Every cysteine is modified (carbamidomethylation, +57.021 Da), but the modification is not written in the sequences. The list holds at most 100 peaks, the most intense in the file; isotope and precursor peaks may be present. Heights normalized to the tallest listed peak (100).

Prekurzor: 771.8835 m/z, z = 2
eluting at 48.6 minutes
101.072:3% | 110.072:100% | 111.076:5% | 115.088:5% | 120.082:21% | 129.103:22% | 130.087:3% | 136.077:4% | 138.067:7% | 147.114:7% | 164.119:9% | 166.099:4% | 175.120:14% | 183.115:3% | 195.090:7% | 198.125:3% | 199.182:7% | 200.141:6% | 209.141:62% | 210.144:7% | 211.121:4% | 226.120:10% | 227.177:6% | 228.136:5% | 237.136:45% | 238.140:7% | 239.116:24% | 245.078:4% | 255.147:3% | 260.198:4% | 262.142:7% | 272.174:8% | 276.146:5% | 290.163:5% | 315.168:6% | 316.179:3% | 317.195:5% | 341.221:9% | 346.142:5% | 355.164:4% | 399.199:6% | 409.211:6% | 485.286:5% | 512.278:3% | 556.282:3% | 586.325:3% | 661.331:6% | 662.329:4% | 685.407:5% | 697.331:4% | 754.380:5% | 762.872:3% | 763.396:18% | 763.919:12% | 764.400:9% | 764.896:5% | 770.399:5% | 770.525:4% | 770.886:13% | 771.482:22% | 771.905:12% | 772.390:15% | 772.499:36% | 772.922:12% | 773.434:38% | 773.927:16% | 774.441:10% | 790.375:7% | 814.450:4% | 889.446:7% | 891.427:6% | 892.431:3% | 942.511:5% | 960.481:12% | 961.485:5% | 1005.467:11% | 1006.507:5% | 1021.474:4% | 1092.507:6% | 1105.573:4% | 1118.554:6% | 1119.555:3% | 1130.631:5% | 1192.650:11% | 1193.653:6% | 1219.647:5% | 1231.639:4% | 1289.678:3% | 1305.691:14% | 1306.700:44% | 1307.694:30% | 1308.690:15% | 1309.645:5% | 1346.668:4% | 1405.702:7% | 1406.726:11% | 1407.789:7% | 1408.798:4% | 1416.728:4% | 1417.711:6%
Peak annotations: y_1+ (175.12) | y_2+ (272.17) | y_8+ (891.43) | y_9+ (1005.47) | y_10+ (1118.55) | y_13+ (1405.70) | b_2+ (237.14) | y_2-NH3+ (255.15) | a_2+ (209.14) | prec-H2O++ (762.87) | H immonium (110.07) | H immonium M+1 (111.08) | a_2+ M+1 (210.14) | b_2+ M+1 (238.14) | y_8+ M+1 (892.43) | y_10+ M+1 (1119.56)
Rank 1: HVSTLNGTCMAVPR - secure, 98%
Chemical formula: C63H107N21O20S2; Monoisotopic mass: 1541.7443 Da; Explained intensity: 28%; Backbone bonds with an ion: 7 of 13; Source protein: serine--tRNA ligase (CAALFM_C600390WA, Q59RK3); Residues: 447-460; Protein's organism: Candida albicans

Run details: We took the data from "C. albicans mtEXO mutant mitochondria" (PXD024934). The material is from Candida albicans. Conditions of this sample: material: isolated mitochondria; extract: FASP trypsin digest. Proteolytic enzyme: trypsin. Instrument: LTQ Orbitrap Elite, HCD.